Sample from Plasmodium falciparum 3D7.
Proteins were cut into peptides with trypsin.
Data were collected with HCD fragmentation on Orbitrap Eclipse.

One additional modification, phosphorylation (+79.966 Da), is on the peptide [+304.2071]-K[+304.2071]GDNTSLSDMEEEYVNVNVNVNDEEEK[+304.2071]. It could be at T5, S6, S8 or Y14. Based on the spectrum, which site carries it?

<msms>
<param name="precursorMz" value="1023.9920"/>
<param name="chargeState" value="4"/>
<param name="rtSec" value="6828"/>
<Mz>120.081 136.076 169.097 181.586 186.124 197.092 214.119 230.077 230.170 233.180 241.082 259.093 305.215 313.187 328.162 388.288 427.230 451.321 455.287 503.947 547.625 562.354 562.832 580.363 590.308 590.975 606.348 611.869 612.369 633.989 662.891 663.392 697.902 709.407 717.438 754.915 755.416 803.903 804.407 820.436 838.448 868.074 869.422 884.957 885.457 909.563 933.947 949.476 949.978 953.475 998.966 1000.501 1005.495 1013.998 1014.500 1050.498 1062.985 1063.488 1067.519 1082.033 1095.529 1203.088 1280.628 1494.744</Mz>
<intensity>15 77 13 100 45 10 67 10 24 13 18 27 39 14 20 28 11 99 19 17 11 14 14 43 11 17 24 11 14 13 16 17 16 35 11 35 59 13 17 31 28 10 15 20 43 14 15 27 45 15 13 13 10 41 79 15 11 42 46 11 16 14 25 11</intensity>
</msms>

The peptide is [+304.2071]-K[+304.2071]GDNTSLS[+79.9663]DMEEEYVNVNVNVNDEEEK[+304.2071]; the site is S8. On the basis of b6(2+) at 606.348 and b7(2+) at 662.891, the site that fits is S8, not S6. Judged by b5(2+) at 562.832, b6(2+) at 606.348 and b7(2+) at 662.891, the fit is to S8 and not to T5. Fits S8, not Y14: b9(2+) at 803.903, b10(2+) at 869.422 and b11(2+) at 933.947.

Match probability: 0.95
Assigned peaks: 451.32 y1, 580.36 y2, 709.41 y3, 838.45 y4, 953.48 y5, 1067.52 y6, 1280.63 y8, 909.56 b3, 455.29 b3(2+), 562.83 b5(2+), 606.35 b6(2+), 662.89 b7(2+), 803.90 b9(2+), 869.42 b10(2+), 933.95 b11(2+), 1062.99 b13(2+), 562.35 y2-18, 820.44 y4-18, 1050.50 y6-17, 754.92 b9-98(2+), 884.96 b11-98(2+), 949.48 b12-98(2+), 1014.00 b13-98(2+), 1095.53 b14-98(2+), 186.12 internal VN-28, 214.12 internal VN, 230.08 internal DN, 241.08 internal EE-18, 259.09 internal EE, 313.19 internal VNV, 328.16 internal NVN, 427.23 internal VNVN, 136.08 imm(Y), 305.22 tag ion, 663.39 b7(2+) 13C, 755.42 b9-98(2+) 13C, 804.41 b9(2+) 13C, 949.98 b12-98(2+) 13C, 1014.50 b13-98(2+) 13C